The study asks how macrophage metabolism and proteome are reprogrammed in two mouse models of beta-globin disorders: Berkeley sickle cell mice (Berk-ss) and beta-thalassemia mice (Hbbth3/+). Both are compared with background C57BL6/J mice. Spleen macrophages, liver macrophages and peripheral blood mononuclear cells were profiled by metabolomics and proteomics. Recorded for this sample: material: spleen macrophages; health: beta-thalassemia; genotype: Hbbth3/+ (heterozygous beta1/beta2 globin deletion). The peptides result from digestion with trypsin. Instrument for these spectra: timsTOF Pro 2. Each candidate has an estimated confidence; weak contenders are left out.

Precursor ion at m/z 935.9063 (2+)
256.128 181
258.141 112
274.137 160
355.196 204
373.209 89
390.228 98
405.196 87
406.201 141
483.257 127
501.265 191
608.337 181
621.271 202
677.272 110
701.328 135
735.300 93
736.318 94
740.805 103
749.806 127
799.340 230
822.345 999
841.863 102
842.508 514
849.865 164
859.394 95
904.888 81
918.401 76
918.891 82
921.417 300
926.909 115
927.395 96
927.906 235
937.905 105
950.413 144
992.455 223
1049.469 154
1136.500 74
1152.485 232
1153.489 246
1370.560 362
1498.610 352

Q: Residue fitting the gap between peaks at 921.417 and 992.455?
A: A residue mass of 71.037, that of alanine (A), matches the observed gap of 71.038.

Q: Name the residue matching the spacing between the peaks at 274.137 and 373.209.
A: The difference is 99.072, which corresponds to valine (V), residue mass 99.068.

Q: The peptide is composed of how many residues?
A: 16 amino acid residues.

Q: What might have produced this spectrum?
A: ATTVQW(diox)C(cam)AVSNSEEEK, 90%

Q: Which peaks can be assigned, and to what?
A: y3 at 405.20; y5 at 621.27; y7 at 822.35; y8 at 921.42; y9 at 992.46; y10 at 1152.49; y11 at 1370.56; y12 at 1498.61; y12++ at 749.81; y13++ at 799.34; y14++ at 849.87; b3 at 274.14; b4 at 373.21; b5 at 501.27; b8 at 950.41; b9 at 1049.47; b10 at 1136.50; y2-H2O at 258.14; y11-NH3++ at 677.27; y12-H2O++ at 740.81; b3-H2O at 256.13; b4-H2O at 355.20; b5-H2O at 483.26; b6-H2O at 701.33; p-H2O++ at 926.91; p-NH3++ at 927.40; y10 M+1 at 1153.49

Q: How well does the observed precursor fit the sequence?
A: That is an error of -3.8 ppm, since the calculated m/z is 935.9098.

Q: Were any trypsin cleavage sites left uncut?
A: No site was missed.

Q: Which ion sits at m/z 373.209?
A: The signal at m/z 373.209 is annotated b4: the first 4 residues (ATTV), charge 1+.

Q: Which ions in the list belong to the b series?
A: b3, b4, b5, b8, b9 and b10.